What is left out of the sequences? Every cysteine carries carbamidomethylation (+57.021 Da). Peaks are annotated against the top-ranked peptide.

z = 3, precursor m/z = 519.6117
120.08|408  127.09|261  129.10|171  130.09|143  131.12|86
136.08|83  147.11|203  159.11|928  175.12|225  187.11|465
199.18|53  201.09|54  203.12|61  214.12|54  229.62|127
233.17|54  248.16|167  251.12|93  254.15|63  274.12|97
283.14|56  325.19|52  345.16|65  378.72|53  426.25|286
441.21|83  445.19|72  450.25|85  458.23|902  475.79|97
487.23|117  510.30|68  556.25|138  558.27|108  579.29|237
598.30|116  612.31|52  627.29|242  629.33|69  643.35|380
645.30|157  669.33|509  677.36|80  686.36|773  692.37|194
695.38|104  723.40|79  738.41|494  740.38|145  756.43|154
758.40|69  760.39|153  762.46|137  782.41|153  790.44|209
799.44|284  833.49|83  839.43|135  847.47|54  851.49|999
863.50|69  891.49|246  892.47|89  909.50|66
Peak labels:
mz,ion
458.23,y4
686.36,y6
669.33,y6-NH3
799.44,y7
627.29,b7-H2O
175.12,y1
645.30,b7
782.41,y7-NH3
740.38,b8-H2O
229.62,y4++
487.23,b5
558.27,b6
274.12,b2
441.21,y4-NH3
629.33,y5
345.16,b3
214.12,int(AAA)
612.31,y5-NH3
Likeliest peptide: LCAAAASILGK[+43.0058]PADR
ID confidence: 0.90
Other contenders: none
Mods: carbamylation on K11
Explained intensity: 33%
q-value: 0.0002

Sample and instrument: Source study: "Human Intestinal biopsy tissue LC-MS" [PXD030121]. In terms of species, the sample is from Homo sapiens. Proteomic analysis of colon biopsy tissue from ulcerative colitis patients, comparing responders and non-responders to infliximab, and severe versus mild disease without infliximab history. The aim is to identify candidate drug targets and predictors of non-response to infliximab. Sample conditions: material: colon biopsy tissue; clinical group: severe ulcerative colitis; treatment: none (no infliximab history). Digestion of the proteins employed trypsin. Fragmentation by HCD; spectra measured on Orbitrap Exploris 480.